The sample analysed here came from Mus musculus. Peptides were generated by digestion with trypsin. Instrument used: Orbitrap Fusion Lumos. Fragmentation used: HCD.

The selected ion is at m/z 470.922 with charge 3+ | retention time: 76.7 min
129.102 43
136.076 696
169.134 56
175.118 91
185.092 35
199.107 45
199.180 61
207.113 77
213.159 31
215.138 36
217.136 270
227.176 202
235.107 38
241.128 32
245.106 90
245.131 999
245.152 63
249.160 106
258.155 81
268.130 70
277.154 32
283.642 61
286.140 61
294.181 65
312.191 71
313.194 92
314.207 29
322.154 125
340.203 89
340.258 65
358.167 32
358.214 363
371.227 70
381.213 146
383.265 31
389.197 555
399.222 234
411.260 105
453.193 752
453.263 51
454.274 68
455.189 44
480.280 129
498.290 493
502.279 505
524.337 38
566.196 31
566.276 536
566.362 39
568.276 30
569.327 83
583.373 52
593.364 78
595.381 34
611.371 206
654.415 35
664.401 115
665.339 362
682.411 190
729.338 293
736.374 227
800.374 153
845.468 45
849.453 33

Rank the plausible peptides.
SPTLVIAYLMM[Oxidation]R 95%

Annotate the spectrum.
ion	m/z
imm. Y	136.076
y1+	175.118
b2+	185.092
int(PT)	199.107
int(AY-CO)	207.113
int(LV)	213.159
int(TL)	215.138
int(LM-CO)	217.136
int(AY)	235.107
int(LM)	245.131
int(YL-CO)	249.160
y2-CH4SO+	258.155
b3-H2O+	268.130
int(YL)	277.154
y4++	283.642
b3+	286.140
int(PTL-H2O)	294.181
int(PTL)	312.191
int(TLV)	314.207
y2+	322.154
a4+	371.227
b4-H2O+	381.213
y3-CH4SO+	389.197
b4+	399.222
int(PTLV)	411.260
y3+	453.193
b5-H2O+	480.280
b5+	498.290
y4-CH4SO+	502.279
y4+	566.276
b6-H2O+	593.364
int(PTLVIA)	595.381
b6+	611.371
a7+	654.415
b7-H2O+	664.401
y5-CH4SO+	665.339
b7+	682.411
y5+	729.338
y6-CH4SO+	736.374
y6+	800.374
b8+	845.468

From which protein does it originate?
Dual specificity protein phosphatase 3 (Dusp3, Q9D7X3), residues 131 to 142.

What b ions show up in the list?
b2, b3, b4, b5, b6, b7 and b8.

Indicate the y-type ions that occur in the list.
y1, y2, y3, y4, y5 and y6.

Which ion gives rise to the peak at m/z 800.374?
The peak at m/z 800.374 comes from y6+, that is, the last 6 residues (AYLMMR), charge 1+.